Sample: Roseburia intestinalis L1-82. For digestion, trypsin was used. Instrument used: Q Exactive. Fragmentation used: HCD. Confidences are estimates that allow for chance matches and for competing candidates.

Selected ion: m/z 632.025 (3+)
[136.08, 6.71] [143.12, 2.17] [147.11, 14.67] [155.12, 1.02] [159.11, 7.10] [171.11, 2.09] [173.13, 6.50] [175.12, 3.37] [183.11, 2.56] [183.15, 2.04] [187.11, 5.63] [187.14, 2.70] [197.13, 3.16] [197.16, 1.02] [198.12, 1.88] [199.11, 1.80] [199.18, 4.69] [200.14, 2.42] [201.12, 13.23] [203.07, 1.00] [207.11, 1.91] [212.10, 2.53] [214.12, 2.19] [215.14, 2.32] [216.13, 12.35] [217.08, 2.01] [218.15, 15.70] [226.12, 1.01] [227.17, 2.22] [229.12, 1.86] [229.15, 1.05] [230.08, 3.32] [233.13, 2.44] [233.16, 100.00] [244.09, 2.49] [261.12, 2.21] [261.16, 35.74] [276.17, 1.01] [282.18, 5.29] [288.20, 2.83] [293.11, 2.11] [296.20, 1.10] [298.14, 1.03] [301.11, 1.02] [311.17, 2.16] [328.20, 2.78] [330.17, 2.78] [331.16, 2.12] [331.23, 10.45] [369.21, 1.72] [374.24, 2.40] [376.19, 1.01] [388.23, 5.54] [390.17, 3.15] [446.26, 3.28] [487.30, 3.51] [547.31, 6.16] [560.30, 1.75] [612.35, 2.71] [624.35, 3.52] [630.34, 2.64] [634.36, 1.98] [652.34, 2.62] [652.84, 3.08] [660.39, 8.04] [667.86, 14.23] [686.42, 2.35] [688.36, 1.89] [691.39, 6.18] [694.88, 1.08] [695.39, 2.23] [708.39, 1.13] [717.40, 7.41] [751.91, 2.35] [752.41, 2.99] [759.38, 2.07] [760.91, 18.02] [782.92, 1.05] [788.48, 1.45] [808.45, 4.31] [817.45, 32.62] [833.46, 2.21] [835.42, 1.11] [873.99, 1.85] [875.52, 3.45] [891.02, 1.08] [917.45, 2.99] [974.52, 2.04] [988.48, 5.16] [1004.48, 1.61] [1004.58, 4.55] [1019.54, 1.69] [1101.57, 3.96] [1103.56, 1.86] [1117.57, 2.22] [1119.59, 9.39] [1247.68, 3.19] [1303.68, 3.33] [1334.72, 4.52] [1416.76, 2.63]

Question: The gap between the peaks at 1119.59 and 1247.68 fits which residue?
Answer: Gap: 128.09 | Match: lysine (K) | Residue mass: 128.09

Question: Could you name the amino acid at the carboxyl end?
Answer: Lysine, written K.

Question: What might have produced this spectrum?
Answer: {"FILSVSKDESKLTDIAK": "secure, 99%"}

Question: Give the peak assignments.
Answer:
147.11 y1
218.15 y2
331.23 y3
446.26 y4
547.31 y5
660.39 y6
788.48 y7
875.52 y8
1119.59 y10
560.30 y10++
1247.68 y11
624.35 y11++
1334.72 y12
667.86 y12++
717.40 y13++
760.91 y14++
817.45 y15++
873.99 y16++
261.16 b2
374.24 b3
1019.54 b9
200.14 y2-H2O
201.12 y2-NH3
1101.57 y10-H2O
1416.76 y13-NH3
708.39 y13-H2O++
751.91 y14-H2O++
808.45 y15-H2O++
233.16 a2
159.11 internal SV-CO
187.11 internal SV
187.14 internal LT-CO
197.13 internal LT-H2O
198.12 internal SK-H2O
199.18 internal IL-CO
215.14 internal LT
216.13 internal SK
217.08 internal ES
227.17 internal IL
229.12 internal DI
330.17 internal LTD
331.16 internal SKD
752.41 y14-H2O++ M+1